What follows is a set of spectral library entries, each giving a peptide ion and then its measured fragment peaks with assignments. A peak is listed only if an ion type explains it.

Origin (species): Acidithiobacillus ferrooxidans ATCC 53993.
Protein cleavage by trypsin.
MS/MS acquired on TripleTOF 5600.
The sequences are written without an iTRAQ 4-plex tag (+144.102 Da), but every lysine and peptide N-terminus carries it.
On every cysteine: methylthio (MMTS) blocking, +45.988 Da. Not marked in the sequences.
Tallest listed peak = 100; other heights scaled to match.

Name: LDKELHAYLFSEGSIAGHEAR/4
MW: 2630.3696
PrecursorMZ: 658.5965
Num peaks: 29
110.073 52 H immonium
120.081 24 F immonium
136.077 22 Y immonium
145.110 16 intact tag
175.121 17 y1
195.087 15 internal GH
246.156 33 y2
266.124 17 internal AGH
375.197 28 y3
395.168 25 internal AGHE
512.253 17 y4
552.249 15 y5-NH3
569.276 82 y5
623.292 15 y6-NH3
640.315 12 y6
645.419 13 b3
746.463 20 a4
753.402 35 y7
774.459 35 b4
840.419 20 y8
887.543 69 b5
897.451 38 y9
1024.595 18 b6
1026.499 14 y10
1095.629 100 b7
1113.514 27 y11
1258.688 69 b8
1371.780 33 b9
1587.864 15 b11-H2O
ID confidence: 99%

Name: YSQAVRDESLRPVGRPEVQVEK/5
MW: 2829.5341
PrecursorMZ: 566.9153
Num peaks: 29
136.076 30 Y immonium
145.110 37 intact tag
227.103 24 internal PE
280.178 17 a1
287.136 13 internal SQA
291.214 100 y1
308.172 23 b1
395.208 15 b2
402.246 37 y2-H2O
410.247 17 internal RPVG
420.256 66 y2
495.270 16 a3
505.252 14 b3-H2O
519.327 39 y3
523.264 46 b3
547.268 17 b8^2
549.295 17 b13^3
594.299 44 b4
630.354 42 y4-NH3
636.347 19 internal PVGRPE
647.380 21 y4
746.446 17 y5
964.496 21 b7
972.562 25 y7
1180.573 29 b9
1381.789 52 y11
1432.728 17 b11-NH3
1841.953 24 b15-NH3
2068.068 19 b17-NH3
ID confidence: 99%